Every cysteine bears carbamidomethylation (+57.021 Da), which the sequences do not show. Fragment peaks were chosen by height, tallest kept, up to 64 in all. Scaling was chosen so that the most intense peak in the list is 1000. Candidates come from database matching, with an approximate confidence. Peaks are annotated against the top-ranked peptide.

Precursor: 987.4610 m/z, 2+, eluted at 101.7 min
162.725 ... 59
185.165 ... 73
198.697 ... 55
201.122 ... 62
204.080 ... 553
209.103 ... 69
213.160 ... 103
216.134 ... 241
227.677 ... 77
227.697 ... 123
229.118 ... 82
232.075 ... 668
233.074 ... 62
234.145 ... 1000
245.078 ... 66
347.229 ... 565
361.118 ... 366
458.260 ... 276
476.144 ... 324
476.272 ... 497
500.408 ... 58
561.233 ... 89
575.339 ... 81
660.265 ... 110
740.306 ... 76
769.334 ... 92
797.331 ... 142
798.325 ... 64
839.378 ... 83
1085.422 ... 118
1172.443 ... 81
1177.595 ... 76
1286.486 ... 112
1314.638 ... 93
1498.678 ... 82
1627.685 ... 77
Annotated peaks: y2 +SK at 234.15 | y3 +L at 347.23 | y4 +E at 476.27 | y5 +V at 575.34 | y10 at 1177.60 | y11 +H at 1314.64 | b2 +CA at 232.08 | b3 +E at 361.12 | b4 +D at 476.14 | b6 +LA at 660.27 | b7 +H at 797.33 | b9 +CQ at 1085.42 | b10 +S at 1172.44 | b11 +N at 1286.49 | b14 +LVE at 1627.69 | y2-H2O at 216.13 | y4-H2O at 458.26 | a2 at 204.08 | a7 at 769.33 | internal LV-CO at 185.17 | internal LS at 201.12 | internal AH at 209.10 | internal LV at 213.16 | internal DL at 229.12 | internal ED at 245.08
Plausible peptides:
  CAEDLAHCQSNLVELSK 0.99
Matched intensity: 88%
Source protein: Oxysterol-binding protein-related protein 6 (Osbpl6, Q8BXR9)
Residues: 261-277
Taxon: Mus musculus
Neutral mass: 1972.907 Da
Residues the ladder does not order: C1-A2, L5-A6, C8-Q9, S16-K17

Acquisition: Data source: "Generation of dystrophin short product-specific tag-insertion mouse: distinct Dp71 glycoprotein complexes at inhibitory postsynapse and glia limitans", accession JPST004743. The specimen is from Mus musculus. Digest: trypsin. The measurements used Q Exactive as the mass spectrometer and HCD for fragmentation.